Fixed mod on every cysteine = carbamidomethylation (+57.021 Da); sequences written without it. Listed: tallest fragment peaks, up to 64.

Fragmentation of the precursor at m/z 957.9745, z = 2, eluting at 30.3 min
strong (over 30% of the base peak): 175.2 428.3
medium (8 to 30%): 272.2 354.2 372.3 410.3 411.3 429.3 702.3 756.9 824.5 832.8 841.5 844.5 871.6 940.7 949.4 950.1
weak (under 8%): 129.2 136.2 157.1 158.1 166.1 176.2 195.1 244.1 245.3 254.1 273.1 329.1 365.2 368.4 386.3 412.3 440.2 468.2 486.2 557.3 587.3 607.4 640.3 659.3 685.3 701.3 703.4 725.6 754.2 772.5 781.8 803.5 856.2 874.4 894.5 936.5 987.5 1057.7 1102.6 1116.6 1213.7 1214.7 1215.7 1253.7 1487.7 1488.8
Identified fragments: 175.2 y1, 428.3 y3, 701.3 y6, 1213.7 y11, 607.4 y11++, 772.5 y15++, 372.3 b3, 429.3 b4, 486.2 b5, 587.3 b6, 702.3 b7, 803.5 b8, 874.4 b9, 987.5 b10, 1487.7 b15, 157.1 y1-H2O, 410.3 y3-H2O, 354.2 b3-H2O, 468.2 b5-H2O, 685.3 b7-NH3, 411.3 b4-H2O or y3-NH3, 136.2 imm Y, 703.4 b7 isotope, 1488.8 b15 isotope
Call: AYHGGTDTAINLTGDPRR (confidence 99%)
Calculated monoisotopic mass: 1913.9344 Da | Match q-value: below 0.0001 | From protein: Adenosylmethionine--8-amino-7-oxononanoate transaminase (MSMEG_2450, A0QV52) | Position in protein: 157-174 | Taxon: Mycolicibacterium smegmatis | Neutral mass: 1913.934 Da

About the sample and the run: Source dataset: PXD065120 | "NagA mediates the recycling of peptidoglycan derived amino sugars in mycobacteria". The sample originates from Mycolicibacterium smegmatis. Sample conditions: material: whole cells; medium: Middlebrook 7H9; time: mid-exponential phase (OD600 0.8); genotype: wild type. Proteins were subjected to digestion with trypsin. MS/MS acquired on Orbitrap Fusion. Fragment masses are of low resolution, good to about 0.5 m/z.